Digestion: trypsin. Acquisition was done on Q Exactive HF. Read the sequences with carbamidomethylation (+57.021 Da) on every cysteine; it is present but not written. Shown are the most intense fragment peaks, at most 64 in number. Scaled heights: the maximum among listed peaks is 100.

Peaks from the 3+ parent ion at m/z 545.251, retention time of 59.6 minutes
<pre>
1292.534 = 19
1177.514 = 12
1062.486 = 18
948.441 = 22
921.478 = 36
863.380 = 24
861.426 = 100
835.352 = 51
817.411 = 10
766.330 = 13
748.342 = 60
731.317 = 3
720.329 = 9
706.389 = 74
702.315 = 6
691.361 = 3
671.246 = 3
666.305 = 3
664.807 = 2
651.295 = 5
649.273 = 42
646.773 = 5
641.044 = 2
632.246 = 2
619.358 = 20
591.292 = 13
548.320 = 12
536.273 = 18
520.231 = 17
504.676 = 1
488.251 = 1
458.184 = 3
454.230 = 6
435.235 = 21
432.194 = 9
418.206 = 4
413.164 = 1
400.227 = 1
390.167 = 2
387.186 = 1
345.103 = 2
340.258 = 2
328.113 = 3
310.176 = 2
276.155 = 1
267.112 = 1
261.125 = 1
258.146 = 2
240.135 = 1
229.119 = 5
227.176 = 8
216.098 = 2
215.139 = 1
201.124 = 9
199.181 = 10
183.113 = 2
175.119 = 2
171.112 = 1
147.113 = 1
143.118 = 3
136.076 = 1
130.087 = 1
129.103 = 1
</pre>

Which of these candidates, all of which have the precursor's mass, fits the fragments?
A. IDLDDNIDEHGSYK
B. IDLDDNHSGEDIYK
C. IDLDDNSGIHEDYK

Choose A, IDLDDNIDEHGSYK.

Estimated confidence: near certain, 99%
Labelled peaks: 835.352 is y7, 948.441 is y8, 1292.534 is y11, 1062.486 is y9, 591.292 is y5, 1177.514 is y10, 201.124 is a2, 720.329 is y6, 702.315 is y6-H2O, 454.230 is y4, 646.773 is y11(2+), 229.119 is b2, 345.103 is int(DDN), 310.176 is y2, 136.076 is Y immonium, 147.113 is y1, 129.103 is y1-H2O, 130.087 is y1-NH3